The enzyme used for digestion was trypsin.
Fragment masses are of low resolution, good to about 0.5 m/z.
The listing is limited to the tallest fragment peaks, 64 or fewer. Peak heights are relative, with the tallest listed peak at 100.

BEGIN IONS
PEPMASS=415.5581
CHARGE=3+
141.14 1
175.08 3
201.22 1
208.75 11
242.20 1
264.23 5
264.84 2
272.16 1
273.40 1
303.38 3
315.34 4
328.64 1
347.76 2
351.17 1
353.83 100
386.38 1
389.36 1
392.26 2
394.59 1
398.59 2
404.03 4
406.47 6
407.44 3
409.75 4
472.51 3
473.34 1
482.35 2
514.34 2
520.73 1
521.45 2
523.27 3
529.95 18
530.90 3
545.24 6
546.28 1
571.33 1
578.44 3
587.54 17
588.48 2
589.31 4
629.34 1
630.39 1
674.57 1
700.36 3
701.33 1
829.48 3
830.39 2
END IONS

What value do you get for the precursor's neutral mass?
Result 1243.652 Da; calc: (m/z − 1.00728) × 3.

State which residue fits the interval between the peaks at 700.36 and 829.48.
It works out to 129.12, which fits glutamate (E) (residue mass 129.04).

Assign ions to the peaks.
y8+++ (353.83); y8++ (529.95); y9++ (587.54); y3++ (208.75); y4+ (545.24); y7+++ (315.34); prec-H2O+++ (409.75); y7++ (472.51); y2+ (303.38); y1+ (175.08); b7+ (829.48); b6+ (700.36); y9-H2O++ (578.44); b7+ isotope (830.39); y4+ isotope (546.28); b6+ isotope (701.33)

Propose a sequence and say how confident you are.
- ADDRIEELKR (prob. 99%)

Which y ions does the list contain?
y1, y2, y3, y4, y7, y8 and y9.

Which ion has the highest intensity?
That peak, m/z 353.83, is y8+++: the last 8 residues (DRIEELKR), charge 3+.

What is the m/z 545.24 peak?
m/z: 545.24 | Ion: y4+ | Description: the last 4 residues (ELKR), charge 1+

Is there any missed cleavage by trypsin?
It contains 2, located after R4 and K9.